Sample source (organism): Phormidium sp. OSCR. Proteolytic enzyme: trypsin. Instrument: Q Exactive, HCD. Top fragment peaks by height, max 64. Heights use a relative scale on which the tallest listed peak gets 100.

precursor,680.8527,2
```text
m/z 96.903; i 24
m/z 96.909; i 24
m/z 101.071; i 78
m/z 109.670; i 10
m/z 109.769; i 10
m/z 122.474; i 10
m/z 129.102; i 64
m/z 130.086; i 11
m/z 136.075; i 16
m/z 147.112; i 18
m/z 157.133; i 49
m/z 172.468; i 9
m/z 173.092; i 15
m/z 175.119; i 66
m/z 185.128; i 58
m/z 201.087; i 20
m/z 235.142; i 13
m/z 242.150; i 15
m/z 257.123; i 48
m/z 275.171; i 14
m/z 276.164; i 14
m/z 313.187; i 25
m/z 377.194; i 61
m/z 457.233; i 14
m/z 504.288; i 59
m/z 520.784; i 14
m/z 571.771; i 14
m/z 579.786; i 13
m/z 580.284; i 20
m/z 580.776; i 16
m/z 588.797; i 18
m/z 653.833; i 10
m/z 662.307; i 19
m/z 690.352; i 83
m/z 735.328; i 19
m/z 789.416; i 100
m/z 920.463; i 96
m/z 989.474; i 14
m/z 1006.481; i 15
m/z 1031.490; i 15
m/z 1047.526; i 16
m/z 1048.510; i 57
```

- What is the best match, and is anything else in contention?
  ALQQMVADSNKR
Posterior probability: 99%
Could also be: -

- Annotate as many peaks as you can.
  101.07 (Imm-Q), 157.13 (a2), 175.12 (y1), 185.13 (b2), 242.15 (int. LQ), 257.12 (int. QQ), 313.19 (b3), 504.29 (y4), 579.79 (y10-H2O^2), 580.28 (y10-NH3^2), 588.80 (y10^2), 690.35 (y6), 789.42 (y7), 920.46 (y8), 1031.49 (y9-NH3), 1048.51 (y9)

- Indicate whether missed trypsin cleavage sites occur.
  1, on the C-terminal side of K11.

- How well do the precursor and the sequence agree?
  Expected m/z 680.8537; deviation -1.5 ppm.